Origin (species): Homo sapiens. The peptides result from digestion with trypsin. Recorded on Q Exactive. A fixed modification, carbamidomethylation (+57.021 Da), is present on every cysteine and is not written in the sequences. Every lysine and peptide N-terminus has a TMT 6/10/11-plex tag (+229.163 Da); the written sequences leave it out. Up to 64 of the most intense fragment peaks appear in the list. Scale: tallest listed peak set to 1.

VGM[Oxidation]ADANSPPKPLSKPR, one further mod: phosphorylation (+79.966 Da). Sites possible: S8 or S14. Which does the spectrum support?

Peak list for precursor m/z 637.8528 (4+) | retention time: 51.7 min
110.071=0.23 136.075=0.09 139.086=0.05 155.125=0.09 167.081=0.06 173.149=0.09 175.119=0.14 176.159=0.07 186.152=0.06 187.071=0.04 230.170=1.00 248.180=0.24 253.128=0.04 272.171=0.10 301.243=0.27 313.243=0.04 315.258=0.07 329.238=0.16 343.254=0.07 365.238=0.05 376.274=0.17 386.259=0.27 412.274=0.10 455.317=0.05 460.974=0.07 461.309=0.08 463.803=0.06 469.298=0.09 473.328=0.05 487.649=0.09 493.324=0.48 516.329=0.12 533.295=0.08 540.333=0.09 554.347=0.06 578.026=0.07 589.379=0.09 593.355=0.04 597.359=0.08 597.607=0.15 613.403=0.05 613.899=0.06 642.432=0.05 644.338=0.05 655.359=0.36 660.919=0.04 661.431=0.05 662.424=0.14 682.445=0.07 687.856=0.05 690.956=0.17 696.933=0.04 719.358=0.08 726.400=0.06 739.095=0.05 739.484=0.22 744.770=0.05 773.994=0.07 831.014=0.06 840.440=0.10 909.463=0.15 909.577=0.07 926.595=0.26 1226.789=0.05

The position is S8, as in VGM[Oxidation]ADANS[Phospho]PPKPLSKPR. There is a fit between y9 3+ at 493.324, y9 2+ at 739.484 and y6 at 926.595 and S8, and none between y9 3+ at 493.324, y9 2+ at 739.484 and y6 at 926.595 and S14.

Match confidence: 99%
Identified fragments:
* 230.170 = cleaved tag
* 493.324 = y9 3+
* 655.359 = b5-CH4SO
* 386.259 = b2
* 301.243 = a1
* 926.595 = y6
* 739.484 = y9 2+
* 690.956 = y8 2+
* 329.238 = b1
* 175.119 = y1
* 840.440 = b7-CH4SO
* 272.171 = y2
* 540.333 = b4-CH4SO
* 469.298 = b3-CH4SO
* 533.295 = b3
* 461.309 = y8 3+ isotope
* 719.358 = b5
* 682.445 = y8-NH3 2+
* 460.974 = y8 3+
* 909.577 = y6-NH3
* 773.994 = y10-H3PO4 2+
* 463.803 = y6 2+
* 726.400 = b6-CH4SO
* 831.014 = y11-H3PO4 2+
* 642.432 = y7 2+